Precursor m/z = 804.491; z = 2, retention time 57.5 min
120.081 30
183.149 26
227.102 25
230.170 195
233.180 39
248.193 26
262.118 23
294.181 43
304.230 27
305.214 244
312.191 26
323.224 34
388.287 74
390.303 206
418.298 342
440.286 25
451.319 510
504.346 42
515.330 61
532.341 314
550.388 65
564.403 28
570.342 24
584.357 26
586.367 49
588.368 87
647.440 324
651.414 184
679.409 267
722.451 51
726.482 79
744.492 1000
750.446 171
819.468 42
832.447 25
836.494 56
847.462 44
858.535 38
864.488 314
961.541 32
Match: (tmtpro)-LNFANPPVK(tmtpro)
How sure: 0.99
Modifications: a TMTpro tag on the N-terminus and a TMTpro tag on K9
Theoretical neutral mass: 1606.9692 Da
Explained intensity: 84%
Annotation:
ion	m/z
Imm-F	120.081
int. NF	262.118
int. PPV	294.181
tag ion	305.214
a1	390.303
b1	418.298
y1	451.319
a2	504.346
b2	532.341
y2	550.388
y3	647.440
a3	651.414
b3	679.409
a4	722.451
y4-H2O	726.482
y4	744.492
b4	750.446
a5	836.494
b5-NH3	847.462
y5	858.535
b5	864.488
b6	961.541

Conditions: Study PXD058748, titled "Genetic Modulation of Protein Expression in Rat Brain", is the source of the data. Species sampled: Rattus norvegicus. Sample details: material: whole brain. Enzyme used for proteolysis: trypsin. Instrument: Orbitrap Fusion, HCD.